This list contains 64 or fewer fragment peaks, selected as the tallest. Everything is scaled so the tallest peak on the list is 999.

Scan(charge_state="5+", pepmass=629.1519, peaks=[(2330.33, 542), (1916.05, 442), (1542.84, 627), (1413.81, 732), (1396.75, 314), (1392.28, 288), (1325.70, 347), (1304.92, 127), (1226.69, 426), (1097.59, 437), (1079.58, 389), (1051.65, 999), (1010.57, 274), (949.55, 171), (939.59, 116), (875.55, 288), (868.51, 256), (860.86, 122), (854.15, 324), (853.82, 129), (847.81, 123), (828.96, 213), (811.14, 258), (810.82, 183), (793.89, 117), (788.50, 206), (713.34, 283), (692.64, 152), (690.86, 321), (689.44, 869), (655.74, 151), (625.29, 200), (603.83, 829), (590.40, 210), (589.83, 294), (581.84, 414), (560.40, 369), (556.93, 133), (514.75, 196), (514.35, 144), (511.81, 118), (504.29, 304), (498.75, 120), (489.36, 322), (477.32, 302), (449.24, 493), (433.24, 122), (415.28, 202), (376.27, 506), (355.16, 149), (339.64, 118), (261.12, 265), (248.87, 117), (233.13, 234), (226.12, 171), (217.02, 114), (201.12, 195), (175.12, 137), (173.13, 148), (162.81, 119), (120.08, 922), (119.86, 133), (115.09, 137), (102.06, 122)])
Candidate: LSASPQEVGK[TMT6plex]PYLESFQPNLHITK[TMT6plex]
ID confidence: 0.90
Close rivals: none found
Mods: a TMT 6/10/11-plex tag on K10 and a TMT 6/10/11-plex tag on K24 | Molecular formula: C138[13C]8H231N33[15N]2O41 | Theoretical neutral mass: 3140.7276 Da | Error: -1.4 ppm | Bonds covered: 11 of 23 | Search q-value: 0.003
Peak identities: {"102.06": "imm E", "120.08": "imm F", "173.13": "a2", "201.12": "b2", "355.16": "internal-PQE", "376.27": "y1", "477.32": "y2", "514.35": "internal-VGK[TMT6plex]", "581.84": "y8-NH3(2+)", "590.40": "y3", "713.34": "b7", "868.51": "internal-PQEVGK[TMT6plex]", "1051.65": "y7", "1226.69": "b10", "1392.28": "y20(2+)", "1413.81": "y10", "1542.84": "y11", "1916.05": "y14", "2330.33": "y16"}

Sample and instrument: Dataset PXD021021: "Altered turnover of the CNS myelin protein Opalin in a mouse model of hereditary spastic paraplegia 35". In terms of species, the sample is from Mus musculus. Recorded for this sample: material: brain myelin; mixed conditions: wild type and FA2H knockout at 6, 13 and 17 months. The protease here was trypsin. The mass spectrometer used for acquisition was LTQ Orbitrap Velos. The peak lists were processed by MaxQuant, which moves fragments of known charge to their 1+ m/z.